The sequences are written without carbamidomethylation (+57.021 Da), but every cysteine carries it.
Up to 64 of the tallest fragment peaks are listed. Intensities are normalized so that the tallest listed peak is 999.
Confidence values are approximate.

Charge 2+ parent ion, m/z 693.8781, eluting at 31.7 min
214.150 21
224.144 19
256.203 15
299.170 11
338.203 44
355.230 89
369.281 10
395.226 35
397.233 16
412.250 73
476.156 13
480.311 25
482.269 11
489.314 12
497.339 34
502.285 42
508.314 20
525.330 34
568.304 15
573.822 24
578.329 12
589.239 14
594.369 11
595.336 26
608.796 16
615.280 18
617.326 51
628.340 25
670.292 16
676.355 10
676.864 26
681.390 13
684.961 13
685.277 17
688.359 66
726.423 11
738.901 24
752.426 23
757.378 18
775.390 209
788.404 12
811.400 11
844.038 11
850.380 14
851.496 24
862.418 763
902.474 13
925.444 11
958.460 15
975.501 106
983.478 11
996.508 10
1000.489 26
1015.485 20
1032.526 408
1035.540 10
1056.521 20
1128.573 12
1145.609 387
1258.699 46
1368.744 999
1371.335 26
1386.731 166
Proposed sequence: QLLGISSADDIVR (prob. 99%)
Modifications: none
Formula: C59H103N17O21
Error: -7.1 ppm
Matched intensity: 60%
Taxon: Periconia digitata
Stretches of unproven order: I11-R13
Peak identities:
- a2, 214.150
- b3-NH3, 338.203
- b3, 355.230
- b4-NH3, 395.226
- b4, 412.250
- a5, 497.339
- b5-NH3, 508.314
- b5, 525.330
- b6-H2O, 594.369
- b6-NH3, 595.336
- y5, 617.326
- b7-H2O, 681.390
- y6, 688.359
- b8-H2O, 752.426
- y7-H2O, 757.378
- y7, 775.390
- y8, 862.418
- y9-NH3, 958.460
- y9, 975.501
- b10-NH3, 983.478
- b10, 1000.489
- y10-NH3, 1015.485
- y10, 1032.526
- y11-NH3, 1128.573
- y11, 1145.609
- y12, 1258.699

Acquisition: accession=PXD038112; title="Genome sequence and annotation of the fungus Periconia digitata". Origin (species): Periconia digitata. Sample conditions: strain: Y3 (CNCM I-4278); material: mycelium. Protein cleavage by trypsin. Mass spectrometer used: timsTOF Pro.